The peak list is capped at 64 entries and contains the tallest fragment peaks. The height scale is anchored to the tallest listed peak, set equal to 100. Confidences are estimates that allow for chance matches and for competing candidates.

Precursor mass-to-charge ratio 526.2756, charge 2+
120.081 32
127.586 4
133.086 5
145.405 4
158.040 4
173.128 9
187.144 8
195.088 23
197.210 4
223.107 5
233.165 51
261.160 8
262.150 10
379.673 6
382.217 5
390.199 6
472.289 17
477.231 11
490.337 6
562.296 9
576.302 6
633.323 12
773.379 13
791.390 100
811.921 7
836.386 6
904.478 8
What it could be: {"FIGTGVSGGEK": "near certain"}
PTMs: none; Theoretical neutral mass: 1050.5346 Da; Bond coverage: 6 of 10; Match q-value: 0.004; Measured neutral mass: 1050.537 Da; Stretches of unproven order: G3-T4, G8-K11
Peak assignments:
120.081 32 immonium F
127.586 4 n/a
133.086 5 n/a
145.405 4 n/a
158.040 4 n/a
173.128 9 n/a
187.144 8 n/a
195.088 23 n/a
197.210 4 n/a
223.107 5 n/a
233.165 51 a2
261.160 8 b2
262.150 10 n/a
379.673 6 n/a
382.217 5 n/a
390.199 6 y4
472.289 17 n/a
477.231 11 y5
490.337 6 n/a
562.296 9 n/a
576.302 6 y6
633.323 12 y7
773.379 13 y9-H2O
791.390 100 y9
811.921 7 n/a
836.386 6 n/a
904.478 8 y10

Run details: Sampled organism(s): Streptococcus pneumoniae. Surface proteomics of 11 genetically diverse clinical Streptococcus pneumoniae strains, selected by pan-genome analysis, to find species-specific protein and peptide biomarkers for diagnostics and treatment targets. Each strain was surface-shaved with trypsin in three biological replicates and analysed by label-free LC-MS/MS. Sample conditions: strain: CCUG 17113; material: intact cells (surface-shaved peptides); medium: Columbia agar with 5% horse blood; time: 18 h (stationary phase); extract: trypsin surface shaving; method: Orbitrap Fusion Lumos, DDA. Digestion protease: trypsin.